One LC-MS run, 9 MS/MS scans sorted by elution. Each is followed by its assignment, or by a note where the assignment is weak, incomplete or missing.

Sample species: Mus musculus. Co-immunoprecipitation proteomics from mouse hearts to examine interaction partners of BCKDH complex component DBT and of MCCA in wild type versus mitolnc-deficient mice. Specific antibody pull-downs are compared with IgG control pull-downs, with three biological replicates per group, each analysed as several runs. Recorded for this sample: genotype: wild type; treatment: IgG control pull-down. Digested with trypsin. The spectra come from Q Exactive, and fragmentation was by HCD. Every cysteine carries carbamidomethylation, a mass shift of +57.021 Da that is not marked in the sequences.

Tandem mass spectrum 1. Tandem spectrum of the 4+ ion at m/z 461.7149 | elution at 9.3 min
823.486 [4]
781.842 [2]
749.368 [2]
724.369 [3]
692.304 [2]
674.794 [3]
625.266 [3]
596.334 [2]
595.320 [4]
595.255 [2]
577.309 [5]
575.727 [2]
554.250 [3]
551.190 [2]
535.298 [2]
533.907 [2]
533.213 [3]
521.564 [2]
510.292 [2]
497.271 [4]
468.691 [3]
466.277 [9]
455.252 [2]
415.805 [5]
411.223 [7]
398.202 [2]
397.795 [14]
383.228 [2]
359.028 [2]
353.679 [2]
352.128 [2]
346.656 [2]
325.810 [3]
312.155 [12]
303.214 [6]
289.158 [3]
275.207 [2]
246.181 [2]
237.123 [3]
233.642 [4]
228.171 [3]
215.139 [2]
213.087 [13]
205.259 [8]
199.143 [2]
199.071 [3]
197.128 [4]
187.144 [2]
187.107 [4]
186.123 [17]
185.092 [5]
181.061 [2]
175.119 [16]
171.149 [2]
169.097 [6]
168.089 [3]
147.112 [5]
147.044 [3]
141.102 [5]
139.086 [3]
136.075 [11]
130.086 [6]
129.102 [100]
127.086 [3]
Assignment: GKPDVVVKEDEEYKR with an iron(III) ion in place of three protons (+52.911 Da); the site is not settled (confidence 0.90)
From protein: Acetyl-CoA acetyltransferase, mitochondrial (Acat1, Q8QZT1)
Observed mass: 1842.830 Da
Ion assignments: 175.119 (y1); 303.214 (y2); 466.277 (y3); 233.642 (y3(2+)); 595.320 (y4); 186.123 (b2); 398.202 (b4); 497.271 (b5); 596.334 (b6); 625.266 (b11(2+)); 577.309 (y4-18); 289.158 (y4-18(2+)); 353.679 (y5-18(2+)); 169.097 (b2-17); 312.155 (internal PDV); 411.223 (internal PDVV); 510.292 (internal PDVVV); 136.075 (Imm-Y)

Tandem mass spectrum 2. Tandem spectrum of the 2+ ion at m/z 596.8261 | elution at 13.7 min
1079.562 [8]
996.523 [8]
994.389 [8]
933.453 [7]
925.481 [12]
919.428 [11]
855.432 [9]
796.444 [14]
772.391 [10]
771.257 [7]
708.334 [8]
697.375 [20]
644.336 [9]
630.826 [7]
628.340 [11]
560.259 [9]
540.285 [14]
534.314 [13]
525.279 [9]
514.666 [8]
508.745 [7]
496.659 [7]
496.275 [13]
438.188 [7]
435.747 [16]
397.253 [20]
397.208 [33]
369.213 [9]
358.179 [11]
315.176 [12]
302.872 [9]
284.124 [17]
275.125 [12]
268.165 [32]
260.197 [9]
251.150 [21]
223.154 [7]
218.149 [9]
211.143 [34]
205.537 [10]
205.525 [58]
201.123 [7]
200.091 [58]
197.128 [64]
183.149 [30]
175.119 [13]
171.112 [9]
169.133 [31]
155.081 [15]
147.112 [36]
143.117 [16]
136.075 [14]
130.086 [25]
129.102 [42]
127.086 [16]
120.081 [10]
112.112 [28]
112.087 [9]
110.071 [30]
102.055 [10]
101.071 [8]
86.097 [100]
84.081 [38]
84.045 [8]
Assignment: no reliable match
Observed mass: 1191.638 Da

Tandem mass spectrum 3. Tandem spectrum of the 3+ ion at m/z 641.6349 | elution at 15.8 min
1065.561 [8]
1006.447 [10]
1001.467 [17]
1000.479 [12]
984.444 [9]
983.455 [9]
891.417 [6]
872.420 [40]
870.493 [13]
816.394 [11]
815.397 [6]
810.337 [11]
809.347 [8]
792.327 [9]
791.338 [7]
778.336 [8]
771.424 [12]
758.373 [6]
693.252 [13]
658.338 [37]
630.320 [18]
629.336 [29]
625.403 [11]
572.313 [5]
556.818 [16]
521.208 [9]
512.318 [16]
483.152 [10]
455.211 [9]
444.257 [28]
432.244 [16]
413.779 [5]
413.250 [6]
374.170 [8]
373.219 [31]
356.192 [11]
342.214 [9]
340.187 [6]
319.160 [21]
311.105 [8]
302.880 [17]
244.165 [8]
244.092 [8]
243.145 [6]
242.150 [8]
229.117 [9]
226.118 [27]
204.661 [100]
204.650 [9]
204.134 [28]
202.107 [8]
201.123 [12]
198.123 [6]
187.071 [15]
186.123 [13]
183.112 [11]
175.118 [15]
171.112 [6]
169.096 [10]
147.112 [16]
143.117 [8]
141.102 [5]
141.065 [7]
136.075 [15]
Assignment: EVYM[+15.9949]GNVIQ[+0.9840]GGEGQAPTR (confidence 0.75) or EVYM[+15.9949]GN[+0.9840]VIQGGEGQAPTR (confidence 0.20)
The doubt is over which residue is modified.
From protein: Acetyl-CoA acetyltransferase, mitochondrial (Acat1, Q8QZT1)
Observed mass: 1921.883 Da
Ion assignments (top candidate): 175.118 (y1); 373.219 (y3); 444.257 (y4); 572.313 (y5); 629.336 (y6); 758.373 (y7); 815.397 (y8); 872.420 (y9); 1001.467 (y10); 229.117 (b2); 809.347 (b7); 356.192 (y3-17); 983.455 (y10-18); 984.444 (y10-17); 374.170 (b3-18); 521.208 (b4-18); 693.252 (b6-17); 791.338 (b7-18); 792.327 (b7-17); 201.123 (a2); 244.092 (internal Q[+0.9840]GG); 136.075 (Imm-Y)

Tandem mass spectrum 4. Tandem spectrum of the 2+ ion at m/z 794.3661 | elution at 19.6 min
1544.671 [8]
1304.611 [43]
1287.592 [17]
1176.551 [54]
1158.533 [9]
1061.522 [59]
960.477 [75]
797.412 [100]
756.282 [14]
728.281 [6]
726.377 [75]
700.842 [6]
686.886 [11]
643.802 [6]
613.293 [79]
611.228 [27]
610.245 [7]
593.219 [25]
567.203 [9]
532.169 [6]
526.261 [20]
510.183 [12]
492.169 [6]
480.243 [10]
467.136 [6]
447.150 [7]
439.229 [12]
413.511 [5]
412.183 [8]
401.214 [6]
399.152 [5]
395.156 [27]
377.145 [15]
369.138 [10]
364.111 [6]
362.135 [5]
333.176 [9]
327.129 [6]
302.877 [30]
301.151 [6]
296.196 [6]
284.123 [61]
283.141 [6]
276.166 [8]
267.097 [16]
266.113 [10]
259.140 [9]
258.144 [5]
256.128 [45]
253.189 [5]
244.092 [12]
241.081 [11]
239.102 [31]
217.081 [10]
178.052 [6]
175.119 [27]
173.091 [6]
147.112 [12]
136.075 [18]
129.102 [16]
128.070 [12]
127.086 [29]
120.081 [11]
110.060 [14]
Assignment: no reliable match
Observed mass: 1586.718 Da

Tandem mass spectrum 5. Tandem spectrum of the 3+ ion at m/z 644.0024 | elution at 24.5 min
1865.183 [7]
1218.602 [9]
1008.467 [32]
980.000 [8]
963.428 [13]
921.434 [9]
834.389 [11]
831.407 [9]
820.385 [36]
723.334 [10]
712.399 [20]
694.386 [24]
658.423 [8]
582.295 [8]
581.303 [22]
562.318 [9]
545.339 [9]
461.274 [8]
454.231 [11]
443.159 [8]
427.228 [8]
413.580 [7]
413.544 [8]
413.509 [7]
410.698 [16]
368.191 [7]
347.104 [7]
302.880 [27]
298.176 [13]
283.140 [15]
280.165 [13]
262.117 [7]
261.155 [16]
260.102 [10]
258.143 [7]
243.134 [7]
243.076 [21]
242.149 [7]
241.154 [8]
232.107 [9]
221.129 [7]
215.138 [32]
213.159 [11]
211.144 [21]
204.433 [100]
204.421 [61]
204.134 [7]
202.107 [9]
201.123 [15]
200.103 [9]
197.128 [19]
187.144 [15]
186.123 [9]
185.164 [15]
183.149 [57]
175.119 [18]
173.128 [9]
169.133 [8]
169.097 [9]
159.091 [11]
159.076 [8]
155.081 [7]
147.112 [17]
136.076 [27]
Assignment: unassigned
Observed mass: 1928.985 Da

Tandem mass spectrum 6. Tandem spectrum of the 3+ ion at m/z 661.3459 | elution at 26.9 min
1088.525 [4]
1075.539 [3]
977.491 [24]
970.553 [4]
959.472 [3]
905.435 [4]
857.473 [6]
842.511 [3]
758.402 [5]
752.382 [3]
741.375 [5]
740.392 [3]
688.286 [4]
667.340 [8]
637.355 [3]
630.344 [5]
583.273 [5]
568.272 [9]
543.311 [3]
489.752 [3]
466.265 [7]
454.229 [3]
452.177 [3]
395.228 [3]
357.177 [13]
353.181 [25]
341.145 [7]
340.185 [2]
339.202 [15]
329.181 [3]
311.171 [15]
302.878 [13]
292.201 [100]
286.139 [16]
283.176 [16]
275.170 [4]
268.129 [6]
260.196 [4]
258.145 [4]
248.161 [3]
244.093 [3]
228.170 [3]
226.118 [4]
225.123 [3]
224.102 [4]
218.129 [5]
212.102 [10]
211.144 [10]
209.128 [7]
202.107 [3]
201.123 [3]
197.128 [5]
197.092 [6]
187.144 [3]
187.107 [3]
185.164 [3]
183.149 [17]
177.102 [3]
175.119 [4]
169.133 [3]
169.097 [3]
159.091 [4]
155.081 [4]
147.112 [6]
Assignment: [+26.0157]-TSAAPGGVPLQPQDLEFTK (confidence 0.90)
Modifications: an acetaldehyde adduct on the N-terminus
Calculated monoisotopic mass: 1981.0157 Da
Precursor error: +0.1 ppm
From protein: Cytochrome b-c1 complex subunit 2, mitochondrial (Uqcrc2, Q9DB77)
Observed mass: 1981.016 Da
Ion assignments: 147.112 (y1); 248.161 (y2); 395.228 (y3); 637.355 (y5); 752.382 (y6); 977.491 (y8); 286.139 (b3); 357.177 (b4); 454.229 (b5); 568.272 (b7); 667.340 (b8); 1088.525 (y9-17); 197.092 (b2-18); 268.129 (b3-18); 187.107 (a2); 258.145 (a3); 329.181 (a4); 212.102 (internal PGG); 226.118 (internal APG); 311.171 (internal PGGV); 339.202 (internal PLQ); 341.145 (internal PQD); 583.273 (internal PQDLE)

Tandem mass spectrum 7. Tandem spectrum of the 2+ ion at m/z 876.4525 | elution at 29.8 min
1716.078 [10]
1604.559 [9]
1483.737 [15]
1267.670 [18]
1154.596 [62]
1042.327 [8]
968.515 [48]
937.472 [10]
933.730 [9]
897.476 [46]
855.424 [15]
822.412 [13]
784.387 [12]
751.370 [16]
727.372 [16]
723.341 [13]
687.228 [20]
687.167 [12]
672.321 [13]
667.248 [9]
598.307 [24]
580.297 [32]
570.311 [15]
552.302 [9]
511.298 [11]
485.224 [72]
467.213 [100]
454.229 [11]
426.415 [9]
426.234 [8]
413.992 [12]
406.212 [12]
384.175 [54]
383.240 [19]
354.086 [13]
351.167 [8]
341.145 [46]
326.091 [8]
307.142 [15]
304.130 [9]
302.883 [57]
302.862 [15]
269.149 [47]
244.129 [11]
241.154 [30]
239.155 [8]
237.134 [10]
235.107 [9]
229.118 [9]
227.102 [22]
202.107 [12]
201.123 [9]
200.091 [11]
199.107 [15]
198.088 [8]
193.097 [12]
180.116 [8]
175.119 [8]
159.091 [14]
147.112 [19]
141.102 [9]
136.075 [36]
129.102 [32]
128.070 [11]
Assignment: [+26.0157]-LEDTLWAGLTDQHVK (confidence 0.85)
Modifications: an acetaldehyde adduct on the N-terminus
Calculated monoisotopic mass: 1750.8890 Da
Precursor error: +0.8 ppm
From protein: 3-ketoacyl-CoA thiolase, mitochondrial (Acaa2, Q8BWT1)
Observed mass: 1750.890 Da
Ion assignments: 147.112 (y1); 383.240 (y3); 511.298 (y4); 727.372 (y6); 897.476 (y8); 968.515 (y9); 1154.596 (y10); 1267.670 (y11); 269.149 (b2); 384.175 (b3); 485.224 (b4); 598.307 (b5); 784.387 (b6); 855.424 (b7); 129.102 (y1-18); 467.213 (b4-18); 580.297 (b5-18); 241.154 (a2); 570.311 (a5); 237.134 (internal HV); 159.091 (Imm-W)

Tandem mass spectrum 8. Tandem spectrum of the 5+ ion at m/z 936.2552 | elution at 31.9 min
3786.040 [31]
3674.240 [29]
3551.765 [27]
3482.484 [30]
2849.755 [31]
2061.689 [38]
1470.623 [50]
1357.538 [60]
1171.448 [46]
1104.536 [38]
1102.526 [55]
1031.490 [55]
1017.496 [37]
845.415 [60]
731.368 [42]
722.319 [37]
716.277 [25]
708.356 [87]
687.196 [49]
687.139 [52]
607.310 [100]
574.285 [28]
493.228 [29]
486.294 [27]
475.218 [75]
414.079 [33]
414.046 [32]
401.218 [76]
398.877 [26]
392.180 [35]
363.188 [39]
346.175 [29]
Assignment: YVETVETLSEHRPDPSTIEGCSQLKPDNYLLAWHTPFSEK picked at isotope +3 (confidence 0.50) or YVETVETLSEHRPDPSTIEGCSQLKPDN[+0.9840]YLLAWHTPFSEK picked at isotope +2 (confidence 0.05)
A deamidated peptide is hard to tell from a heavier isotope of the unmodified one.
Observed mass: 4676.240 Da (M+3 peak)
Ion assignments (top candidate): 363.188 (y3); 607.310 (y5); 708.356 (y6); 845.415 (y7); 1031.490 (y8); 1102.526 (y9); 574.285 (y14(3+)); 392.180 (b3); 493.228 (b4); 346.175 (y6-17(2+)); 475.218 (b4-18)

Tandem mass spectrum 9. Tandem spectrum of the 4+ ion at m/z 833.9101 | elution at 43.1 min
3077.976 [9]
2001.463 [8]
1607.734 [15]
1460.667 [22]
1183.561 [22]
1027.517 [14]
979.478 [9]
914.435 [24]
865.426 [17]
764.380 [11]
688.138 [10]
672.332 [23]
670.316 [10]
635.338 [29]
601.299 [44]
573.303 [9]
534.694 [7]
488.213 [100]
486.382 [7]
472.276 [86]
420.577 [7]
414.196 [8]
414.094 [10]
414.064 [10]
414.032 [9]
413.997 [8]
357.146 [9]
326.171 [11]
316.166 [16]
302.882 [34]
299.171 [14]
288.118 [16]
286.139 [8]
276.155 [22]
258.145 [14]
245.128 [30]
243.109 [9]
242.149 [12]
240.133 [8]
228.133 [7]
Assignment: [+26.0157]-AFAGDIANQLATDAVQIFGGYGFNTEYPVEK (confidence 0.90)
Modifications: an acetaldehyde adduct on the N-terminus
Calculated monoisotopic mass: 3331.6037 Da
Precursor error: +2.3 ppm
From protein: Medium-chain specific acyl-CoA dehydrogenase, mitochondrial (Acadm, P45952)
Observed mass: 3331.611 Da
Ion assignments: 276.155 (y2); 472.276 (y4); 635.338 (y5); 764.380 (y6); 865.426 (y7); 979.478 (y8); 1183.561 (y10); 1460.667 (y13); 1607.734 (y14); 245.128 (b2); 316.166 (b3); 488.213 (b5); 601.299 (b6); 672.332 (b7); 914.435 (b9); 1027.517 (b10); 258.145 (y2-18); 573.303 (a6); 228.133 (internal VQ); 242.149 (internal QL); 243.109 (internal NQ); 286.139 (internal GDI); 288.118 (internal ATD); 299.171 (internal IAN); 326.171 (internal PVE); 414.196 (internal DIAN)